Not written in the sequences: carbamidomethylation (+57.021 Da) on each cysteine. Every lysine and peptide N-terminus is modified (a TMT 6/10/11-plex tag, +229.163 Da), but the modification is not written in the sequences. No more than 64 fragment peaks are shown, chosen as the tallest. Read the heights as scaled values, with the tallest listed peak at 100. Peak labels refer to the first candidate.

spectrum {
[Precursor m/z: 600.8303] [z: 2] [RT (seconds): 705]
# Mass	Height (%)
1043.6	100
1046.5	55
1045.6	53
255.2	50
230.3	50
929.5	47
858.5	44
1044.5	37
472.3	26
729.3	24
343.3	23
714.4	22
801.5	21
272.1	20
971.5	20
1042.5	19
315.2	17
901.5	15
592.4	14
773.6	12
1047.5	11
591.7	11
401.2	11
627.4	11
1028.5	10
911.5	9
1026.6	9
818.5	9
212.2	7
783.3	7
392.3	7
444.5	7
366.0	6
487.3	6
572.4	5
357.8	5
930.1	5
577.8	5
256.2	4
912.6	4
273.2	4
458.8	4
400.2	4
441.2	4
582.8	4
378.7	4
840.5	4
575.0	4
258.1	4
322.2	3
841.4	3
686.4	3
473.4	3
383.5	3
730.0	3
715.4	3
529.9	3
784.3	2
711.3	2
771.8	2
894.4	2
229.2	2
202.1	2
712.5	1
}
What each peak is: 255.2 (y(2)-NH3); 272.1 (y(2)); 315.2 (a(1)); 343.3 (b(1)); 400.2 (y(3)); 472.3 (b(2)); 473.4 (b(2) M+1); 487.3 (y(4)); 572.4 (a(3)); 591.7 (precursor-H2O^2); 686.4 (a(4)); 711.3 (y(6)-H2O); 714.4 (b(4)); 715.4 (b(4) M+1); 729.3 (y(6)); 801.5 (b(5)); 840.5 (y(7)-H2O); 858.5 (y(7)); 901.5 (a(6)); 911.5 (b(6)-H2O); 929.5 (b(6)); 1026.6 (b(7))
Rank 1: LEQNSQPR, 99%
Formula: C47[13C]4H86N15[15N]O17
Theoretical neutral mass: 1199.6461 Da
Precursor mass error: -0.1 ppm
Bonds covered: 6 of 7
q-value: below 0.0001
Source protein: C-C motif chemokine 9 (Ccl9, P51670)
Neutral mass: 1199.646 Da
Order not shown by the fragments: Q3-N4

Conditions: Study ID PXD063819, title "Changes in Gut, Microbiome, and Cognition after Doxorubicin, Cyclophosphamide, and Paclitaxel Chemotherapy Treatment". Species sampled: Mus musculus. The protease used was trypsin. Which instrument? Orbitrap Eclipse. Fragment masses are of low resolution, good to about 0.5 m/z.